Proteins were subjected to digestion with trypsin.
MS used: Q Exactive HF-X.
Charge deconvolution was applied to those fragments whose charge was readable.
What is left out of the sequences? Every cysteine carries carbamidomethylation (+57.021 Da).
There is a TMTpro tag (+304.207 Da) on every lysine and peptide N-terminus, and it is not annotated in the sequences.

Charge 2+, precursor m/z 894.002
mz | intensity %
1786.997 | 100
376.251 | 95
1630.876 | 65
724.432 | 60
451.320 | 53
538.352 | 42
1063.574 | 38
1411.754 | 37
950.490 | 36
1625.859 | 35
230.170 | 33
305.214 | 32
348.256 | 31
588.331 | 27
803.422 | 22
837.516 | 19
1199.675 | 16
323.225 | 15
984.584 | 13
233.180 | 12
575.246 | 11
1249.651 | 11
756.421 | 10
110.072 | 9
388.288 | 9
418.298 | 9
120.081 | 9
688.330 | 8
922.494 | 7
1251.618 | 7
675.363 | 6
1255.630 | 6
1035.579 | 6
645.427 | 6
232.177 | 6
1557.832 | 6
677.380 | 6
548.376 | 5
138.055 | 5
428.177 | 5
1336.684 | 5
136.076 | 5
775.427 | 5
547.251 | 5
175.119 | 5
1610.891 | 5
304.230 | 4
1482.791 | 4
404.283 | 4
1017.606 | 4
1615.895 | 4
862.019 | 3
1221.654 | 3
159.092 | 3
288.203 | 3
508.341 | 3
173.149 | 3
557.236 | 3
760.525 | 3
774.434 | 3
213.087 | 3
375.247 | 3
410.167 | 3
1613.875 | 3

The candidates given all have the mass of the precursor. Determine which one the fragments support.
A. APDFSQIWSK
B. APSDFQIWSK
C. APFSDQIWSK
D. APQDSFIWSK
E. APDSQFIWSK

Final answer: E, APDSQFIWSK.

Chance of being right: 99%
Assignments: prec (1786.997) | b1 (376.251) | y3 (724.432) | y1 (451.320) | y2 (538.352) | b7 (1063.574) | y9 (1411.754) | b6 (950.490) | tag ion (305.214) | a1 (348.256) | b3 (588.331) | b5 (803.422) | y4 (837.516) | y7 (1199.675) | y5 (984.584) | internal-PDSQF (575.246) | b8 (1249.651) | F immonium (120.081) | internal-PDSQFI (688.330) | a6 (922.494) | b4 (675.363) | a7 (1035.579) | internal-PDSQ (428.177) | b9 (1336.684) | a5 (775.427) | a8 (1221.654) | W immonium (159.092) | internal-PD (213.087)